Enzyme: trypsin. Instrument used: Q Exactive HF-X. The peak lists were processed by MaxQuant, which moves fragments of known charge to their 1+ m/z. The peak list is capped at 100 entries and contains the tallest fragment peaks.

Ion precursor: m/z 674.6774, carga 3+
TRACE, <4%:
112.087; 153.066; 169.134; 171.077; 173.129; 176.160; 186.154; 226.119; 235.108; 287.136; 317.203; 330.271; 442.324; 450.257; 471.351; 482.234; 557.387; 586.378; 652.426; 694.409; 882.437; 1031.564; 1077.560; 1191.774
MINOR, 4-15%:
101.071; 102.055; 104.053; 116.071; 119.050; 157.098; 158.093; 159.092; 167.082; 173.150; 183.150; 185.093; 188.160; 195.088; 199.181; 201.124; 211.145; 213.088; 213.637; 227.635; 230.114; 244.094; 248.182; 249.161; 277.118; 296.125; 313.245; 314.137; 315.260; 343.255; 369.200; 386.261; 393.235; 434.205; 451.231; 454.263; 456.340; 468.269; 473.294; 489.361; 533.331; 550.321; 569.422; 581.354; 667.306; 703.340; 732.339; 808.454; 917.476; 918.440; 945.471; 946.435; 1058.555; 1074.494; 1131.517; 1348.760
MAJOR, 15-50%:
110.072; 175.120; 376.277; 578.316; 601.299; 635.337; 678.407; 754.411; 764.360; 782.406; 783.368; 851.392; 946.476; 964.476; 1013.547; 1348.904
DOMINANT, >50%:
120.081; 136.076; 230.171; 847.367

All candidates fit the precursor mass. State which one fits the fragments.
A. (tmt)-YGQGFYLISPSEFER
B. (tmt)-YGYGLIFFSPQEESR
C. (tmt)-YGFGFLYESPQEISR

A.

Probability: 99%
Peak identities: imm. Q 101.071, imm. E 102.055, imm. R-NH3 112.087, imm. F 120.081, imm. Y 136.076, y1-NH3 158.093, y1 175.120, y3++ 226.119, cleaved tag 230.171, y2-NH3 287.136, PSE-H2O internal 296.125, PSE internal 314.137, b1 393.235, y3-NH3 434.205, b2 450.257, y3 451.231, a3 550.321, b3 578.316, b4 635.337, y5 667.306, a5 754.411, y6 764.360, b5 782.406, y7 851.392, a6 917.476, b6 945.471, y8 964.476, b7 1058.555, y9 1077.560